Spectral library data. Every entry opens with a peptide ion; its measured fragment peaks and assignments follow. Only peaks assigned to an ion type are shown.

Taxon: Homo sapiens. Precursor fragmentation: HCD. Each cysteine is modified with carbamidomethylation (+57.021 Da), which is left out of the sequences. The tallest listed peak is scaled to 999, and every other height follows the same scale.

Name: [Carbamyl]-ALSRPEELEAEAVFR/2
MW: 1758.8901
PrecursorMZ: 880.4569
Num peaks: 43
120.081 64 F immonium
158.093 68 y1-NH3
175.119 352 y1
201.087 50 internal EA
228.134 66 b2
305.161 185 y2-NH3
315.168 39 b3
322.188 63 y2
356.145 65 internal PEE
421.256 42 y3
443.273 52 a4
454.241 45 b4-NH3
471.268 213 b4
492.293 252 y4
534.770 98 b9^2
570.290 40 b10^2
645.323 74 y11^2
692.372 231 y6
697.363 73 b6
714.862 51 y12-NH3^2
821.416 101 y7
826.406 84 b7
871.447 77 precursor-H2O^2
871.940 999 precursor-NH3^2
934.500 122 y8
939.491 60 b8
1040.538 38 a9
1051.507 44 b9-NH3
1063.542 110 y9
1068.534 120 b9
1139.577 54 b10
1240.625 38 a11
1251.588 45 b11-NH3
1268.615 140 b11
1271.630 48 y11-H2O
1289.638 695 y11
1322.631 37 b12-NH3
1339.648 111 b12
1410.729 50 a13
1438.720 81 b13
1515.747 61 y13-NH3
1557.789 54 a14
1585.790 58 b14
Reliability: near certain